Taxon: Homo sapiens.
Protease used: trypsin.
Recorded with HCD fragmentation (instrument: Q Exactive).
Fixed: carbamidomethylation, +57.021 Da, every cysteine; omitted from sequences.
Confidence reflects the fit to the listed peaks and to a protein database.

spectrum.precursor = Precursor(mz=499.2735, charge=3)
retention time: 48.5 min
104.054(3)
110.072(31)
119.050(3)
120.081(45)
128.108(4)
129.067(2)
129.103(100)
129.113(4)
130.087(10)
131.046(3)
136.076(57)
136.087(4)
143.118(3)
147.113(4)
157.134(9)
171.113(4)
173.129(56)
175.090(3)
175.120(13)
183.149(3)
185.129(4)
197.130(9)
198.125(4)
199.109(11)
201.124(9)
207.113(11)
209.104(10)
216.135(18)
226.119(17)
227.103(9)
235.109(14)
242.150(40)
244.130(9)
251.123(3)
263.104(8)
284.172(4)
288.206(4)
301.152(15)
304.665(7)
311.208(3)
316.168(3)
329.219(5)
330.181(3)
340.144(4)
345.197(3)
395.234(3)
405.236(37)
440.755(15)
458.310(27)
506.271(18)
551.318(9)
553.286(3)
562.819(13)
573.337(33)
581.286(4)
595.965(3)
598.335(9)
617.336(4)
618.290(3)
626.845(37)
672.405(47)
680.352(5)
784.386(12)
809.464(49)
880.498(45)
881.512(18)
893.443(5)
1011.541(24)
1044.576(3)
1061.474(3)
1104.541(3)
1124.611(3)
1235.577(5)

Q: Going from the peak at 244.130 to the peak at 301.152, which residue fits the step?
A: The gap amounts to 57.022; the matching residue is glycine (G) at residue mass 57.021.

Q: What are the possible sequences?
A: [Carbamyl]-SIGALMAHVDAVIR
Estimated probability: 0.85

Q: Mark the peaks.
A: 104.054 (imm. M), 110.072 (imm. H), 129.067 (int. GA), 129.113 (imm. R), 131.046 (b1), 143.118 (int. IG-CO), 157.134 (int. AL-CO), 171.113 (int. IG), 175.120 (y1), 185.129 (int. AL), 209.104 (int. AH), 216.135 (a2), 226.119 (b2-H2O), 242.150 (int. IGA), 244.130 (b2), 288.206 (y2), 301.152 (b3), 316.168 (int. ALM), 340.144 (int. MAH), 405.236 (y7²⁺), 440.755 (y8²⁺), 458.310 (y4), 506.271 (y9²⁺), 562.819 (y10²⁺), 573.337 (y5), 598.335 (y11²⁺), 626.845 (y12²⁺), 672.405 (y6), 809.464 (y7), 880.498 (y8), 1011.541 (y9)

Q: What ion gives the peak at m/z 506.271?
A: The peak at m/z 506.271 is assigned to y9²⁺, which represents the last 9 residues (MAHVDAVIR), charge 2+.

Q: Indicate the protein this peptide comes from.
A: Prolyl hydroxylase EGLN2 (EGLN2, Q96KS0), residues 252 to 265.

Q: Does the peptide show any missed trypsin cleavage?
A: There are none.